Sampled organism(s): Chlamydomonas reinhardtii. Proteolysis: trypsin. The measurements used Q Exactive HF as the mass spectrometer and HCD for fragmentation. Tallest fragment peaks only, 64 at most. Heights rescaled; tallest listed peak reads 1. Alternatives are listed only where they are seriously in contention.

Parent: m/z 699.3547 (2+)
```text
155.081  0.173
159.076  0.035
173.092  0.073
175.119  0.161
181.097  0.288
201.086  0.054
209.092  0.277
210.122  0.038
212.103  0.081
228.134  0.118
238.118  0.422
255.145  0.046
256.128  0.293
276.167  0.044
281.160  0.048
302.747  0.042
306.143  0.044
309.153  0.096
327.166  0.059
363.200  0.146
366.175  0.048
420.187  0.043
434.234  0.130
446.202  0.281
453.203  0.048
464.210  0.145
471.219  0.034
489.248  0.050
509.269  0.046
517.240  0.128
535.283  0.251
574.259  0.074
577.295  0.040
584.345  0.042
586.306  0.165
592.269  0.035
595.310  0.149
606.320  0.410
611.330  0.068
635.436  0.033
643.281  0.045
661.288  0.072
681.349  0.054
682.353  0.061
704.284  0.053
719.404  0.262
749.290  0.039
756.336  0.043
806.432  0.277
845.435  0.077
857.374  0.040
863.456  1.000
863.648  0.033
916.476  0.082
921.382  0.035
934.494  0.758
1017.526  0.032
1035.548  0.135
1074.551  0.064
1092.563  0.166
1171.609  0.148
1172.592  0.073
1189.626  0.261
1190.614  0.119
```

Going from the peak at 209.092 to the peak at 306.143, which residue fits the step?
Observed difference: 97.051. Matching residue: proline (P). Residue mass: 97.053.

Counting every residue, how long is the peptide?
15 residues long.

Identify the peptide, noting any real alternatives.
[-17.0265]-QPPGTAGSLATASTR
Match probability: 99%

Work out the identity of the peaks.
PG internal	155.08
GT internal	159.08
TA internal	173.09
y1	175.12
a2	181.10
b2	209.09
PGT-H2O internal	238.12
PGT internal	256.13
y2	276.17
b3	306.14
PGTA internal	327.17
y3	363.20
y4	434.23
b5-H2O	446.20
b5	464.21
PGTAGS internal	471.22
y11-H2O 2+	509.27
b6-H2O	517.24
y5	535.28
b7-H2O	574.26
y13-H2O 2+	586.31
b7	592.27
y13 2+	595.31
y6	606.32
b8-H2O	661.29
y7	719.40
y8	806.43
y9-H2O	845.44
y9	863.46
y10-H2O	916.48
y10	934.49
y11-H2O	1017.53
y11	1035.55
y12-H2O	1074.55
y12	1092.56
y13-H2O	1171.61
y13-NH3	1172.59
y13	1189.63

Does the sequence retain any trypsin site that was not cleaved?
No.

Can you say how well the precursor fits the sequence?
The deviation from the calculated m/z of 699.3546 is +0.1 ppm.

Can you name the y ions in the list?
y1, y2, y3, y4, y5, y6, y7, y8, y9, y10, y11, y12 and y13.